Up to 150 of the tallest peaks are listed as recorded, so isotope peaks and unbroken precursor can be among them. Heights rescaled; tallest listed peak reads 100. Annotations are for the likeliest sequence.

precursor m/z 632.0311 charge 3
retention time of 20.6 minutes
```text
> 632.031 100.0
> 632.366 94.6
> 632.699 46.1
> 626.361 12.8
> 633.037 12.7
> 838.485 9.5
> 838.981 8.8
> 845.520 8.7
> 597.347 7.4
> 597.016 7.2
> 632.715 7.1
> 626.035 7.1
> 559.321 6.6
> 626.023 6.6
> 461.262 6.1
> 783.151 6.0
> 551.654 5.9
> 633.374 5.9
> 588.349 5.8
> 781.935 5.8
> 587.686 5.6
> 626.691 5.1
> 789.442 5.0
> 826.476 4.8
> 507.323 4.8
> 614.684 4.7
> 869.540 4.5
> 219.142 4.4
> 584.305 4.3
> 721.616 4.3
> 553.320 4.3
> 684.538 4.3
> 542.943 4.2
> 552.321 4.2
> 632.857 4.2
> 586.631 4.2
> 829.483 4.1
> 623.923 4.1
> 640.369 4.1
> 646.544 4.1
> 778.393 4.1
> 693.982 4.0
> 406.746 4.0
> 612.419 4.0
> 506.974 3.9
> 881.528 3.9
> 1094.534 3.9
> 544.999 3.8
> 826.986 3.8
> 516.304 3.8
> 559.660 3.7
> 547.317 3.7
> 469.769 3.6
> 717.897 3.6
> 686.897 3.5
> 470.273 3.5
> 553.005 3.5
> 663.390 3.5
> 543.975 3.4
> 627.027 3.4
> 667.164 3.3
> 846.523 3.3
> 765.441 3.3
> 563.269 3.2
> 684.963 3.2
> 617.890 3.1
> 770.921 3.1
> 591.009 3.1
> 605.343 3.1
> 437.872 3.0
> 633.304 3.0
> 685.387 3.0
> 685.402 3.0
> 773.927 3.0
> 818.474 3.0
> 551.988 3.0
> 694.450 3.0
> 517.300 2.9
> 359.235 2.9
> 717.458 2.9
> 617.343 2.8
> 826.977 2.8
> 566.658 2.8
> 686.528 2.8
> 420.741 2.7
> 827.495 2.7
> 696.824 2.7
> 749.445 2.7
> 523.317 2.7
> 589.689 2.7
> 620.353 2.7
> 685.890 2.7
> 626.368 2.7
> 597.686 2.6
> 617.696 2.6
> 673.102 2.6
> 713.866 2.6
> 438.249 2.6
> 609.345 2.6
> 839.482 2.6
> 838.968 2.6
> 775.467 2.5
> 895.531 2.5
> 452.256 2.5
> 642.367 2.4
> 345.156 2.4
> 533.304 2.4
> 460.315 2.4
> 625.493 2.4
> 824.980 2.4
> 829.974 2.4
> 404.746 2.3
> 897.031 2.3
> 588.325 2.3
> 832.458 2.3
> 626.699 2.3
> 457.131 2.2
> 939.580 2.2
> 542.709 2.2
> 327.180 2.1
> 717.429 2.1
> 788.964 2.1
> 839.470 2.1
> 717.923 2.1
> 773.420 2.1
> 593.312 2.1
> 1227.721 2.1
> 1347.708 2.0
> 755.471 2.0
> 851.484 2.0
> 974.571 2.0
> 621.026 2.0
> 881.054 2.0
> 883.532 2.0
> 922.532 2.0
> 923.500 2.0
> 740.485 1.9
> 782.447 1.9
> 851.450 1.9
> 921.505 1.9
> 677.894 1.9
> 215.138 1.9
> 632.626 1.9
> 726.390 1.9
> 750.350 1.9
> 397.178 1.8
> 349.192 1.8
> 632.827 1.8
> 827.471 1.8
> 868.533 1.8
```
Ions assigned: 632.031 is precursor+++, 632.366 is precursor+++ iso1, 632.699 is precursor+++ iso2, 626.361 is precursor-NH3+++, 838.485 is b15++, 838.981 is b15++ iso1, 845.520 is y7+, 626.023 is precursor-H2O+++, 461.262 is b9++, 781.935 is b14++, 626.691 is precursor-NH3+++ iso1, 789.442 is y14-NH3++, 826.476 is y15++, 829.483 is b15-H2O++, 717.897 is b13++, 627.027 is precursor-NH3+++ iso2, 846.523 is y7+ iso1, 685.387 is y12++, 773.927 is b14-NH3++ iso1, 359.235 is y6++, 717.458 is y6+, 826.977 is y15++ iso1, 749.445 is y13++, 685.890 is y12++ iso1, 839.482 is b15++ iso2, 452.256 is b9-H2O++, 460.315 is y4+, 829.974 is b15-NH3++, 832.458 is b8-H2O+, 626.699 is precursor-NH3+++ iso1, 788.964 is y14-H2O++, 773.420 is b14-NH3++, 921.505 is b9+, 215.138 is a2+
Sequence: ELGPKPEVAQQTRKILS
Assignment confidence: 99%
Molecular formula: C83H144N24O26; Intensity explained: 49%; Cleavages seen: 9 of 16; Residues the ladder does not order: E1-L2, G3-P4, P6-A9, T12-R13, L16-S17

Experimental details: Sample origin: Mus musculus. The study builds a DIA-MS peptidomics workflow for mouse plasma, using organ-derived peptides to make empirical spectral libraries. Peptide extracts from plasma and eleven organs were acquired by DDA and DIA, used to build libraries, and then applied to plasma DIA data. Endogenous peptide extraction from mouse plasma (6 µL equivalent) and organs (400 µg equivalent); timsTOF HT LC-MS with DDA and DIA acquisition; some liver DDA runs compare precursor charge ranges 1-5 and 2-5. Experimental condition: material: liver; extract: endogenous peptide extract. The peptides under study were measured in the absence of a protease digestion step. These spectra were measured on timsTOF HT.